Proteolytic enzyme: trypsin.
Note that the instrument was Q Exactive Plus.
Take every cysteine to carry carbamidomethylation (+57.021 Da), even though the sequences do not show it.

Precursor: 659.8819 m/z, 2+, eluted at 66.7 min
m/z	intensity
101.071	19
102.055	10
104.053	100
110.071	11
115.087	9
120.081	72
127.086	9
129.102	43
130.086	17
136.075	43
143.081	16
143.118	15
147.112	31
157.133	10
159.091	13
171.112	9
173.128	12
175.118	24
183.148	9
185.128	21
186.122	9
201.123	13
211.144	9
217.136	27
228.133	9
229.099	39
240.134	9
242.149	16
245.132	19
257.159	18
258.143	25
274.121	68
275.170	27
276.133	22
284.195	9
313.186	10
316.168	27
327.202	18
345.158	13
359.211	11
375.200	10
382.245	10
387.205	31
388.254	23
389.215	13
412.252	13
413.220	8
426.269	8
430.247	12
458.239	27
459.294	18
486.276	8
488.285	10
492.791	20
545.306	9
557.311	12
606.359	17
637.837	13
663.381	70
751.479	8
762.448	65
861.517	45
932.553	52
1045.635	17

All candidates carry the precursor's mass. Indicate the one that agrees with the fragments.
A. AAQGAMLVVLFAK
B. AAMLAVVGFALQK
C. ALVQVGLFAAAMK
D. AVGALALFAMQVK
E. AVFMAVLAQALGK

The answer is B, AAMLAVVGFALQK.

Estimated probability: 0.99
Fragment annotation: 101.071 immonium Q; 104.053 immonium M; 115.087 a_2+; 120.081 immonium F; 129.102 y_1-H2O+; 130.086 y_1-NH3+; 143.081 b_2+; 143.118 int. AV-CO; 147.112 y_1+; 157.133 int. LA-CO; 171.112 int. AV; 185.128 int. LA; 217.136 int. ML-CO; 242.149 int. LQ; 245.132 int. ML; 257.159 y_2-H2O+; 258.143 y_2-NH3+; 274.121 b_3+; 275.170 y_2+; 276.133 int. GFA; 284.195 int. LAV; 313.186 int. ALQ; 316.168 int. AML; 327.202 int. AVVG; 359.211 a_4+; 375.200 int. VGFA; 387.205 b_4+; 388.254 y_3+; 389.215 int. GFAL; 430.247 a_5+; 458.239 b_5+; 459.294 y_4+; 557.311 b_6+; 606.359 y_5+; 663.381 y_6+; 762.448 y_7+; 861.517 y_8+; 932.553 y_9+; 1045.635 y_10+